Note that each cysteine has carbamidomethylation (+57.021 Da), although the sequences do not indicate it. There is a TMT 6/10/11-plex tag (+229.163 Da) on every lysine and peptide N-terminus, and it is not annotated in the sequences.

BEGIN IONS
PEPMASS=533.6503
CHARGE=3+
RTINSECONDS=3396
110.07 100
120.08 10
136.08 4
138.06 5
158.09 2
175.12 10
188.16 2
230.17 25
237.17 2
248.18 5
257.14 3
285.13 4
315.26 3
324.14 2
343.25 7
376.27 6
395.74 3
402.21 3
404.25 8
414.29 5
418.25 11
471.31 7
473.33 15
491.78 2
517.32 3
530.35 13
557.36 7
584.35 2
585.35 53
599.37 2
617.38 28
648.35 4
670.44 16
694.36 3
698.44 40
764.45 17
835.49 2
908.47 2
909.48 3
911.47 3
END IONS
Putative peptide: LAGNLHFSGPK 99%
Modified residues: only the fixed ones | Chemical formula: C68[13C]8H121N17[15N]2O18 | Intensity explained: 85% | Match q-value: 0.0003 | Species: Mus musculus | Order not shown by the fragments: none
Fragment annotation: imm(H) = 110.07; imm(F) = 120.08; tag ion = 230.17; y2^2+ = 237.17; int. HF-CO = 257.14; int. HF = 285.13; a1 = 315.26; b1 = 343.25; y1 = 376.27; b2 = 414.29; b6^2+ = 418.25; b3 = 471.31; y2 = 473.33; b7^2+ = 491.78; y3 = 530.35; a4 = 557.36; b4 = 585.35; y4-H2O = 599.37; y4 = 617.38; a5 = 670.44; b5 = 698.44; y5 = 764.45; b6 = 835.49

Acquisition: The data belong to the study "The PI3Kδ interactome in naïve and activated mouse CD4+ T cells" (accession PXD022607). Taxon: Mus musculus. The sample: material: CD4+ T cell blasts; extract: streptavidin affinity purification; mixed: p110δ-AviTag vs control pull-down, unstimulated vs TCR-stimulated. Protein cleavage by trypsin. Peptides were fragmented with HCD and the spectra were recorded on Q Exactive Plus.